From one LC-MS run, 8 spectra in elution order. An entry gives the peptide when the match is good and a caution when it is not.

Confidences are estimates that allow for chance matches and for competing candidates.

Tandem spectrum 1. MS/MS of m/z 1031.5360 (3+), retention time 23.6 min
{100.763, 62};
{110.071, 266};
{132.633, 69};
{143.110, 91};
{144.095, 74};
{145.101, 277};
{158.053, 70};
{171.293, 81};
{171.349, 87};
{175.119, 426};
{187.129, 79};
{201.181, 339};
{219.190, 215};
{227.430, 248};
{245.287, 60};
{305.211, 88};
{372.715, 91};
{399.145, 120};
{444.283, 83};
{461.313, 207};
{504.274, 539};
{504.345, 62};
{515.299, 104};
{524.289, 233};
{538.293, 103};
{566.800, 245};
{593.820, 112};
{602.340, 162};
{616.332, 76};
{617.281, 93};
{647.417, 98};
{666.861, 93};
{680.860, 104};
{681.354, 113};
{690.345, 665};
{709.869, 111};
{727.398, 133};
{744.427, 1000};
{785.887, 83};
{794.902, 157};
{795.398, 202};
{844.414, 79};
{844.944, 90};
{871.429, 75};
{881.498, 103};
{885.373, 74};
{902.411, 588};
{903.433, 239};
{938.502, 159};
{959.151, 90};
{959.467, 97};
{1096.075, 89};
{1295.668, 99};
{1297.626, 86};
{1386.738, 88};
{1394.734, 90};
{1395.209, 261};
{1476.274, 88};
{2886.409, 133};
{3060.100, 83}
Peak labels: 175.119 = y1 | 504.274 = y4 | 690.345 = y6 | 902.411 = y8 | 461.313 = b1 | 744.427 = b4 | 372.715 = b4^2 | 881.498 = b5 | 938.502 = b6 | 538.293 = b7^2 | 566.800 = b8^2 | 616.332 = b9^2 | 680.860 = b10^2 | 794.902 = b13^2 | 1395.209 = b22^2 | 727.398 = b4-NH3 | 785.887 = b13-H2O^2 | 871.429 = b15-NH3^2 | 1386.738 = b22-NH3^2 | 504.345 = int. AK[iTRAQ8plex] | 110.071 = Imm-H | 305.211 = tag ion | 795.398 = b13^2 isotope
Possible identities:
  [iTRAQ8plex]-RAPDHGHGVEGGNVAK[iTRAQ8plex]PDADVTER (0.99)
Modifications: an iTRAQ 8-plex tag on the N-terminus and an iTRAQ 8-plex tag on K16 | Theoretical neutral mass: 3091.6009 Da | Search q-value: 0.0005 | Order not fixed by the main ion series: A2-D4, G11-N13, V14-K16, P17-D18, A19-D20, V21-T22

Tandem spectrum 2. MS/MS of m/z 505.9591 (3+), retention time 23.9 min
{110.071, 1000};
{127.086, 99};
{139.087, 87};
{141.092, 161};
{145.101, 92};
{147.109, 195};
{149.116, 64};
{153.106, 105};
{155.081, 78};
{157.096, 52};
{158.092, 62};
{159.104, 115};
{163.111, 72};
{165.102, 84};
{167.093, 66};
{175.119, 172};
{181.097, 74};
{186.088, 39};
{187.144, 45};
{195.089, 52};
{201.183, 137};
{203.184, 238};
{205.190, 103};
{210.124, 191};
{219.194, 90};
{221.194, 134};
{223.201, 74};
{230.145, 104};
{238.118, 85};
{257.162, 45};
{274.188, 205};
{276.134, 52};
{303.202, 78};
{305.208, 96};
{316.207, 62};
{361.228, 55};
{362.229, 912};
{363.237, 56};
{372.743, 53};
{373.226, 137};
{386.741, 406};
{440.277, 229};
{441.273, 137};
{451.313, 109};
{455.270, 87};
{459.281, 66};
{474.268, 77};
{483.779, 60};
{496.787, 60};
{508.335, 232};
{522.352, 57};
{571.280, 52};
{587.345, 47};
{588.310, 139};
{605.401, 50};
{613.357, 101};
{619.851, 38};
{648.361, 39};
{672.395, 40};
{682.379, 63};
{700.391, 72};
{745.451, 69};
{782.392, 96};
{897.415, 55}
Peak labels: 451.313 = y1 | 508.335 = y2 | 605.401 = y3 | 303.202 = y3^2 | 745.451 = y5 | 373.226 = y5^2 | 362.229 = b1 | 459.281 = b2 | 613.357 = b4 | 700.391 = b5 | 441.273 = b2-H2O | 682.379 = b5-H2O | 672.395 = a5 | 238.118 = int. GT[Dehydrated]P | 305.208 = tag ion
Possible identities:
  [iTRAQ8plex]-GPPGSAGT[Dehydrated]PGK[iTRAQ8plex] (0.85)
Modifications: an iTRAQ 8-plex tag on the N-terminus, dehydration on T8 and an iTRAQ 8-plex tag on K11 | Theoretical neutral mass: 1514.8666 Da | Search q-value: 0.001 | Order not fixed by the main ion series: P3-G4, G7-T8

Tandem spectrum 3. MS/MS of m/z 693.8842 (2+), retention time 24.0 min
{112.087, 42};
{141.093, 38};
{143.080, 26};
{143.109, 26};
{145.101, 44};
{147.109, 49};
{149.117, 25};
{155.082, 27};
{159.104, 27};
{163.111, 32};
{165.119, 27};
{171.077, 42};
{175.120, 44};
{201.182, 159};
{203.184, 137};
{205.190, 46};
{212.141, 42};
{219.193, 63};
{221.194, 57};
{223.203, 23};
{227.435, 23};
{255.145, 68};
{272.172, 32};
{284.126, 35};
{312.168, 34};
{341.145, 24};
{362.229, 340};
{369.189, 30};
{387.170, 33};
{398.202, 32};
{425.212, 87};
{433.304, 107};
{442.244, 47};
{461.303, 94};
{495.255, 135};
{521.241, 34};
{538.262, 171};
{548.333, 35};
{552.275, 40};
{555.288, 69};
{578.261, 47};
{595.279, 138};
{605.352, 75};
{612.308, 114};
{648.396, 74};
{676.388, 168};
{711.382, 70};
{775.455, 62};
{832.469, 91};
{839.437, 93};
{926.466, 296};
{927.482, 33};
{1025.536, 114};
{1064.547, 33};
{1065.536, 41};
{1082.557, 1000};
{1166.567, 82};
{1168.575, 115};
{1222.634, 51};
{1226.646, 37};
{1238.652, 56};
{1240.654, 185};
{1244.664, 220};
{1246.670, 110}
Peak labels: 175.120 = y1 | 272.172 = y2 | 442.244 = y4 | 555.288 = y5 | 612.308 = y6 | 711.382 = y7 | 839.437 = y9 | 926.466 = y10 | 1025.536 = y11 | 362.229 = b1 | 461.303 = b2 | 548.333 = b3 | 605.352 = b4 | 676.388 = b5 | 775.455 = b6 | 832.469 = b7 | 255.145 = y2-NH3 | 312.168 = y3-NH3 | 425.212 = y4-NH3 | 538.262 = y5-NH3 | 595.279 = y6-NH3 | 433.304 = a2 | 648.396 = a5 | 143.080 = int. GP[Oxidation]-CO | 155.082 = int. GP | 171.077 = int. GP[Oxidation] | 284.126 = int. GP[Oxidation]P[Oxidation] | 341.145 = int. GP[Oxidation]P[Oxidation]G | 112.087 = Imm-R-NH3
Possible identities:
  [iTRAQ8plex]-GVSGAVGP[Oxidation]P[Oxidation]GPR (0.75)

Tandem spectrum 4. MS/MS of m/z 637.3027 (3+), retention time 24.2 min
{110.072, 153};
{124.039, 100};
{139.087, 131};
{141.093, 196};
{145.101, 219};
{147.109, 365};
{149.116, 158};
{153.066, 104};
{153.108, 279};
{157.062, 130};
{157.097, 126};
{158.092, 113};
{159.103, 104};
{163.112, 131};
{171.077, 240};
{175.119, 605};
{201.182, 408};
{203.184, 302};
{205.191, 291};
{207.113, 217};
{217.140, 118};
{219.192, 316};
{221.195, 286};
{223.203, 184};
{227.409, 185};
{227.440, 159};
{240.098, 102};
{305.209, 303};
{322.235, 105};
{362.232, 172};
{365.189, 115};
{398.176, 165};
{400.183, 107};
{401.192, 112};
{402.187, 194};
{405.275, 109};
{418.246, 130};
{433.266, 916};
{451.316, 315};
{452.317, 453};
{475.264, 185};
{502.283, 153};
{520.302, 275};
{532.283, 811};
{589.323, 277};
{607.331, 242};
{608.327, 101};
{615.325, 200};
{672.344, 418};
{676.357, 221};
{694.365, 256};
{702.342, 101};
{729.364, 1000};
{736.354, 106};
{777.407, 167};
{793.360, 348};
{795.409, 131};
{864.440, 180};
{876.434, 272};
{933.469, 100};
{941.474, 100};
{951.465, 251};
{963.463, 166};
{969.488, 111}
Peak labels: 175.119 = y1 | 418.246 = y4 | 475.264 = y5 | 532.283 = y6 | 736.354 = y8 | 793.360 = y9 | 433.266 = b1 | 520.302 = b2 | 607.331 = b3 | 694.365 = b4 | 795.409 = b5 | 969.488 = b7 | 158.092 = y1-NH3 | 672.344 = y8-CH4SO | 729.364 = y9-CH4SO | 876.434 = y10-CH4SO | 963.463 = y11-CH4SO | 502.283 = b2-H2O | 589.323 = b3-H2O | 676.357 = b4-H2O | 777.407 = b5-H2O | 864.440 = b6-H2O | 951.465 = b7-H2O | 405.275 = a1
Possible identities:
  [iTRAQ8plex]-QSSSTSSFGGM[Oxidation]GGGSVR with an M+1 precursor (0.99)
Modifications: an iTRAQ 8-plex tag on the N-terminus and oxidation on M11 | Theoretical neutral mass: 1907.8950 Da | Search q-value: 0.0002 | Order not fixed by the main ion series: G10-M11, G14-V16

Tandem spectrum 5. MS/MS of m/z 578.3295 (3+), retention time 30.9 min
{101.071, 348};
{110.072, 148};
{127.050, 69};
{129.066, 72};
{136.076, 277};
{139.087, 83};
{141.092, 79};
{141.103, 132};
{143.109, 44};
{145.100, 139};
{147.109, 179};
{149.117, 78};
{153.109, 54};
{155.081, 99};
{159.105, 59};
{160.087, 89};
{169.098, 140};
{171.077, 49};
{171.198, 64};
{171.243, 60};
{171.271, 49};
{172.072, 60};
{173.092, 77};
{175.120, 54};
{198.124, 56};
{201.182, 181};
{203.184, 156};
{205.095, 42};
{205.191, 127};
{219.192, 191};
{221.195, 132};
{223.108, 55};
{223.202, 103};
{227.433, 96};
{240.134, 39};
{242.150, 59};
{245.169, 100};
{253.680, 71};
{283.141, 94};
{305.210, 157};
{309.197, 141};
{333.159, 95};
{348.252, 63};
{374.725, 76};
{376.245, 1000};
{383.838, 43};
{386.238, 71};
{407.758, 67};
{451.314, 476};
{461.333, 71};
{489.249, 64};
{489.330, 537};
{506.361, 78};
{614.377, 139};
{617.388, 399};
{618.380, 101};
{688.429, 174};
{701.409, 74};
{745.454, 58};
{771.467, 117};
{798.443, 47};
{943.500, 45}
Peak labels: 451.314 = y1 | 614.377 = y2 | 701.409 = y3 | 943.500 = y6 | 376.245 = b1 | 489.330 = b2 | 617.388 = b3 | 688.429 = b4 | 771.467 = b5-H2O | 348.252 = a1 | 461.333 = a2 | 129.066 = int. AG | 155.081 = int. AT-H2O | 172.072 = int. GN | 173.092 = int. AT | 242.150 = int. LQ | 101.071 = Imm-Q | 136.076 = Imm-Y | 305.210 = tag ion
Possible identities:
  [iTRAQ8plex]-ALQATAGNSYK[iTRAQ8plex] with an M+1 precursor (0.85)
  [iTRAQ8plex]-ALQATAGN[Deamidated]SYK[iTRAQ8plex] (0.10)
Modifications: an iTRAQ 8-plex tag on the N-terminus and an iTRAQ 8-plex tag on K11 | Theoretical neutral mass: 1730.9777 Da | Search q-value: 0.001 | Order not fixed by the main ion series: A6-N8

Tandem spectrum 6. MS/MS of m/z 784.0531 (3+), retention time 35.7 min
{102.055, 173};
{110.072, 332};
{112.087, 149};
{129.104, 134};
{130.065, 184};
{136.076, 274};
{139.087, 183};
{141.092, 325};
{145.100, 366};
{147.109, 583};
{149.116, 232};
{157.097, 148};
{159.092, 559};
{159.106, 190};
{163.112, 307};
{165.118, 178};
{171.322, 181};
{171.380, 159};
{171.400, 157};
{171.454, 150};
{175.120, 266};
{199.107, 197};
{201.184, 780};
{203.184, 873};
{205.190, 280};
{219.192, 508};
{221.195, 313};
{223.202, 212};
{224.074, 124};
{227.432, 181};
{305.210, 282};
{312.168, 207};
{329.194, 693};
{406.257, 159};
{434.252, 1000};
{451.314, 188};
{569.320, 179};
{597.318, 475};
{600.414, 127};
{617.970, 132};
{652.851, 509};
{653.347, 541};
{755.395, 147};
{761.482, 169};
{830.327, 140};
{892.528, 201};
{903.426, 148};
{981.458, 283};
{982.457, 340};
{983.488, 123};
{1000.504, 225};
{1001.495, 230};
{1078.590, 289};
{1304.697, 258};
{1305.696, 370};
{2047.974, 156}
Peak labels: 175.120 = y1 | 329.194 = y3 | 761.482 = y4 | 892.528 = y5 | 1078.590 = y7 | 1304.697 = y9 | 652.851 = y9^2 | 434.252 = b1 | 597.318 = b2 | 312.168 = y3-NH3 | 981.458 = b5-CH4SO | 406.257 = a1 | 569.320 = a2 | 755.395 = a3 | 102.055 = Imm-E | 112.087 = Imm-R-NH3 | 136.076 = Imm-Y | 159.092 = Imm-W | 305.210 = tag ion | 653.347 = y9^2 isotope | 982.457 = b5-CH4SO isotope | 1305.696 = y9 isotope
Possible identities:
  [iTRAQ8plex]-EYWM[Oxidation]DPEGEMK[iTRAQ8plex]PGR with an M+1 precursor (0.80)
  [iTRAQ8plex]-EYW[Oxidation]MDPEGEMK[iTRAQ8plex]PGR with an M+1 precursor (0.20)

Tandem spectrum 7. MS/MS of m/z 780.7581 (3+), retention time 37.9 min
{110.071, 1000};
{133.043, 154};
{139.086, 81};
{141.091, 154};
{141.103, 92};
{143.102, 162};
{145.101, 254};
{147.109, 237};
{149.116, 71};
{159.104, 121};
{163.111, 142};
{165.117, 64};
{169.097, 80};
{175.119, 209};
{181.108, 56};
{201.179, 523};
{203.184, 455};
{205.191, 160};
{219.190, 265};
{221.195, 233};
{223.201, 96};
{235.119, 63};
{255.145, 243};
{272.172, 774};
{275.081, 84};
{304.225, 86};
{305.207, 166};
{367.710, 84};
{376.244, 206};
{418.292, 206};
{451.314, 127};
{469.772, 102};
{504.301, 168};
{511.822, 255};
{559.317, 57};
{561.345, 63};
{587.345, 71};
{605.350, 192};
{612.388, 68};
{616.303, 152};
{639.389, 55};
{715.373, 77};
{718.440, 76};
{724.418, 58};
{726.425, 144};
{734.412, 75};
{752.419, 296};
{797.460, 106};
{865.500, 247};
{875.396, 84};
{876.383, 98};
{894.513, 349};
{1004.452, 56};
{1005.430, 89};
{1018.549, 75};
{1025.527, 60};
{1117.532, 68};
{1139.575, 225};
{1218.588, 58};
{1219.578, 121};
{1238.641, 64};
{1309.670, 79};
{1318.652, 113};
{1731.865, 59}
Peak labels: 175.119 = y1 | 272.172 = y2 | 616.303 = y6 | 715.373 = y7 | 875.396 = y8 | 1004.452 = y9 | 1117.532 = y10 | 1218.588 = y11 | 418.292 = b1 | 511.822 = b4^2 | 255.145 = y2-NH3 | 133.043 = Imm-C(cam)
Possible identities:
  [iTRAQ8plex]-LGK[iTRAQ8plex]DVTLEC[Carbamidomethyl]VSAGEPR with an M+1 precursor (0.90)
Modifications: an iTRAQ 8-plex tag on the N-terminus, an iTRAQ 8-plex tag on K3 and carbamidomethylation on C9 | Theoretical neutral mass: 2338.2776 Da | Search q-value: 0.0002 | Order not fixed by the main ion series: G2-D4, S11-E14

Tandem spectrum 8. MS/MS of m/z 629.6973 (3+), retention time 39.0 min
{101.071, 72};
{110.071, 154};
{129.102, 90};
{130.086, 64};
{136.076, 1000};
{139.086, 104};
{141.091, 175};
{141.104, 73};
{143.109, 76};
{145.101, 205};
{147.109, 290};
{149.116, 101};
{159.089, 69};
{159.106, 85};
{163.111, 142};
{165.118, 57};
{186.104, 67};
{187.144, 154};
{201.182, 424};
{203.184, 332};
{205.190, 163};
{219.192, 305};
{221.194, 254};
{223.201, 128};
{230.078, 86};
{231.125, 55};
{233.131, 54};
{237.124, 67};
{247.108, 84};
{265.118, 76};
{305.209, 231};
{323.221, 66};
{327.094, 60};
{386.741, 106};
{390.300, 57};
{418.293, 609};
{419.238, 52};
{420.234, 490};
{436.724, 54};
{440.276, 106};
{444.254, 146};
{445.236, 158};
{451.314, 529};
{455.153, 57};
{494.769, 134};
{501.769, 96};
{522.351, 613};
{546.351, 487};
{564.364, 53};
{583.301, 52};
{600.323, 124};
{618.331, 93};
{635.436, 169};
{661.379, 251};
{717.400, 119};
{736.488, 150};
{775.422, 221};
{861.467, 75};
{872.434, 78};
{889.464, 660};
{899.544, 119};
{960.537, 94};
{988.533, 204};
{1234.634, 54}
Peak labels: 451.314 = y1 | 522.351 = y2 | 635.436 = y3 | 736.488 = y4 | 899.544 = y5 | 418.293 = b1 | 546.351 = b2 | 661.379 = b3 | 775.422 = b4 | 889.464 = b5 | 988.533 = b6 | 872.434 = b5-NH3 | 1234.634 = b8-H2O | 390.300 = a1 | 861.467 = a5 | 960.537 = a6 | 230.078 = int. N[Deamidated]N | 237.124 = int. YT-CO | 247.108 = int. YT-H2O | 265.118 = int. YT | 101.071 = Imm-Q | 136.076 = Imm-Y | 305.209 = tag ion
Possible identities:
  [iTRAQ8plex]-LQN[Deamidated]NNVYTIAK[iTRAQ8plex] (0.98)
Modifications: an iTRAQ 8-plex tag on the N-terminus, deamidation on N3 and an iTRAQ 8-plex tag on K11 | Theoretical neutral mass: 1886.0723 Da | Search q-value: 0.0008 | Order not fixed by the main ion series: none

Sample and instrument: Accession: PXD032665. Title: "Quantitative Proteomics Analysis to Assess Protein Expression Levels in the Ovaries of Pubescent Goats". The sample derives from Capra hircus. The sample: strain: Anhui white goat; material: ovary; itraq mix: prepubertal and pubertal ovaries. Proteolysis: trypsin. The measurements were made on Q Exactive HF.